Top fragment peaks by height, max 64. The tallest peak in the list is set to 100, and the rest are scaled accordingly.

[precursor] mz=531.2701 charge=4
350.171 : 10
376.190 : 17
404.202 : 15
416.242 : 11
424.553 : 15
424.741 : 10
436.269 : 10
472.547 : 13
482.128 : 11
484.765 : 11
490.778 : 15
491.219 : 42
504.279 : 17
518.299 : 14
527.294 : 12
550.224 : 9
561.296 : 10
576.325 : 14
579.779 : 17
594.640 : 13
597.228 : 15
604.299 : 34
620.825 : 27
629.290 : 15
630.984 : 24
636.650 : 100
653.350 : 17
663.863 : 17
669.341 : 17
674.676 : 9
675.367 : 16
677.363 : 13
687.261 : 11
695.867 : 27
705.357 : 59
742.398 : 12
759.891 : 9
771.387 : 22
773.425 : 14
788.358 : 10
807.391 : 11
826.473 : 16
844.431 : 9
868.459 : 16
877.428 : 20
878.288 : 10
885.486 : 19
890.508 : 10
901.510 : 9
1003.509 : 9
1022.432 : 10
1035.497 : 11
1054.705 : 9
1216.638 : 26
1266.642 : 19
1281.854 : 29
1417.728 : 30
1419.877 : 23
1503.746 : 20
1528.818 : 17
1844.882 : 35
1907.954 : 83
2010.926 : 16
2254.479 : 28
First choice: TIEELRDKIM(+15.99)ATTIDNSR
Reliability: 0.90
PTMs: oxidation on M10
Formula: C87H152N26O33S
Monoisotopic mass: 2121.0736 Da
Error: -10.5 ppm
Explained intensity: 34%
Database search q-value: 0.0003
Protein's organism: Homo sapiens
Observed mass: 2121.051 Da
Peak labels:
350.171 : 10 ?
376.190 : 17 y3
404.202 : 15 ?
416.242 : 11 ?
424.553 : 15 ?
424.741 : 10 ?
436.269 : 10 ?
472.547 : 13 ?
482.128 : 11 ?
484.765 : 11 b8-NH3++
490.778 : 15 ?
491.219 : 42 y4
504.279 : 17 ?
518.299 : 14 ?
527.294 : 12 ?
550.224 : 9 ?
561.296 : 10 ?
576.325 : 14 ?
579.779 : 17 ?
594.640 : 13 ?
597.228 : 15 ?
604.299 : 34 y5
620.825 : 27 ?
629.290 : 15 ?
630.984 : 24 ?
636.650 : 100 y16+++
653.350 : 17 ?
663.863 : 17 ?
669.341 : 17 ?
674.676 : 9 ?
675.367 : 16 ?
677.363 : 13 ?
687.261 : 11 ?
695.867 : 27 ?
705.357 : 59 y6
742.398 : 12 b6
759.891 : 9 b13++
771.387 : 22 ?
773.425 : 14 ?
788.358 : 10 ?
807.391 : 11 ?
826.473 : 16 ?
844.431 : 9 ?
868.459 : 16 ?
877.428 : 20 y8
878.288 : 10 ?
885.486 : 19 ?
890.508 : 10 ?
901.510 : 9 ?
1003.509 : 9 ?
1022.432 : 10 ?
1035.497 : 11 ?
1054.705 : 9 ?
1216.638 : 26 ?
1266.642 : 19 ?
1281.854 : 29 ?
1417.728 : 30 b12
1419.877 : 23 ?
1503.746 : 20 ?
1528.818 : 17 ?
1844.882 : 35 ?
1907.954 : 83 y16
2010.926 : 16 ?
2254.479 : 28 ?

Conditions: The sample material stems from Homo sapiens. The sample: material: esophageal biopsy. The protease used was trypsin. MS used: timsTOF Pro 2.